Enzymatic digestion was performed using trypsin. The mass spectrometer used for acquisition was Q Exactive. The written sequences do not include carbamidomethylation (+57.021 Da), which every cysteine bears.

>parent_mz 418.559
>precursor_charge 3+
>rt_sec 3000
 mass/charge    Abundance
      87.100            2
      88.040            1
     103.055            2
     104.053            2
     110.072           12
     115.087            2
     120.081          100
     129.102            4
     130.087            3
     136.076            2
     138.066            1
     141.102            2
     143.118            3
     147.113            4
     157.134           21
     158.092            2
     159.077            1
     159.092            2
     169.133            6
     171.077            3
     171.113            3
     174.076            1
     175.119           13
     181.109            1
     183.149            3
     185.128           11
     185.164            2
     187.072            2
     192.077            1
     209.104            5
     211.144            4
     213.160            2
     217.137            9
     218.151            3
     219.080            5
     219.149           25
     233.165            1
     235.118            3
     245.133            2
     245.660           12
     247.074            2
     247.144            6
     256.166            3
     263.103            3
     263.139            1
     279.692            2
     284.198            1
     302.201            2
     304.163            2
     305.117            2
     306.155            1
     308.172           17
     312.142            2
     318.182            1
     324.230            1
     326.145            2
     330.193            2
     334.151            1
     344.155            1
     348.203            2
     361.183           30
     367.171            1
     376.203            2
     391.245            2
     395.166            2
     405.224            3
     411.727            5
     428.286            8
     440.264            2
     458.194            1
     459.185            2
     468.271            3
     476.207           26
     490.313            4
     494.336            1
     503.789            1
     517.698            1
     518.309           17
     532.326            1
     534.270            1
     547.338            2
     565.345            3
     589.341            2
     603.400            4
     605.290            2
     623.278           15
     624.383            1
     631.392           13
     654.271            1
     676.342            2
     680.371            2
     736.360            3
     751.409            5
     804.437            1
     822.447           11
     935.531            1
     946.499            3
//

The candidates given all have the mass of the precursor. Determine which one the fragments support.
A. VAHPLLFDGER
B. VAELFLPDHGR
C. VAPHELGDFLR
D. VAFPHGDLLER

A, that is, VAHPLLFDGER.

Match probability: 99%
What each peak is: immonium D (88.040) | immonium H (110.072) | immonium F (120.081) | a2 (143.118) | y1-NH3 (158.092) | int. GE-CO (159.077) | b2 (171.113) | y1 (175.119) | int. AH-CO (181.109) | int. PL-CO (183.149) | int. GE (187.072) | int. AH (209.104) | int. PL (211.144) | int. HP (235.118) | int. FD (263.103) | y2 (304.163) | int. AHP (306.155) | b3 (308.172) | y5++ (312.142) | int. PLL (324.230) | y3-NH3 (344.155) | int. HPL (348.203) | y3 (361.183) | b4 (405.224) | y4-H2O (458.194) | y4-NH3 (459.185) | y4 (476.207) | a5 (490.313) | b5 (518.309) | a6 (603.400) | y5 (623.278) | b6 (631.392) | y6 (736.360) | y8 (946.499)
Probable second peptide in the scan: FVALAADHPLAK [z=3] - y1 (147.113) | y2 (218.151) | b2 (247.144) | b3 (318.182) | y4 (428.286) | y5 (565.345) | y6 (680.371) | y7 (751.409) | y8 (822.447) | y9 (935.531)